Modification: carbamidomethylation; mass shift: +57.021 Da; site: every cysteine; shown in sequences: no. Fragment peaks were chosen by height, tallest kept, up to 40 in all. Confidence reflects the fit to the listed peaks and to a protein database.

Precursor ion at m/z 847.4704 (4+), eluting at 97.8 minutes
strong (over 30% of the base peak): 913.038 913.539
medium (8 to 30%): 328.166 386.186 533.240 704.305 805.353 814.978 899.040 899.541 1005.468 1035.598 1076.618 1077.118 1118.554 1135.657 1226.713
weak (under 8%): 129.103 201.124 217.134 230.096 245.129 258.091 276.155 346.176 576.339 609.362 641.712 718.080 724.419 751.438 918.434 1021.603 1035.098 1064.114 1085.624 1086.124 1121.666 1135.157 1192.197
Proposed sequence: DSSKRKLTLTRLASAPVPFTVLSLTGNPCKE (very likely, 90%)
Elemental formula: C148H252N42O46S | Precursor error: +3.9 ppm | Precursor neutral mass: 3385.852 Da | Order taken from the database: D1-A15, P16-V17, P18-F19, G26-N27, P28-C29, K30-E31
Explained peaks: 201.124 = internal TV; 217.134 = internal PF-CO; 230.096 = internal PC-CO; 245.129 = internal PF; 258.091 = internal PC; 276.155 = y2; 328.166 = internal PFT-H2O; 346.176 = internal PFT; 386.186 = internal PCK; 533.240 = y4; 704.305 = y6; 805.353 = y7; 814.978 = b15(2+); 913.038 = b17(2+); 913.539 = b17(2+) 13C; 918.434 = y8; 1005.468 = y9; 1035.098 = b19(2+); 1035.598 = b19(2+) 13C; 1076.618 = b20-H2O(2+); 1077.118 = b20-NH3(2+); 1085.624 = b20(2+); 1086.124 = b20(2+) 13C; 1118.554 = y10; 1135.157 = b21(2+); 1135.657 = b21(2+) 13C

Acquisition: The digesting enzyme was Asp-N. Fragment spectra were generated by HCD and measured on Orbitrap Exploris 480.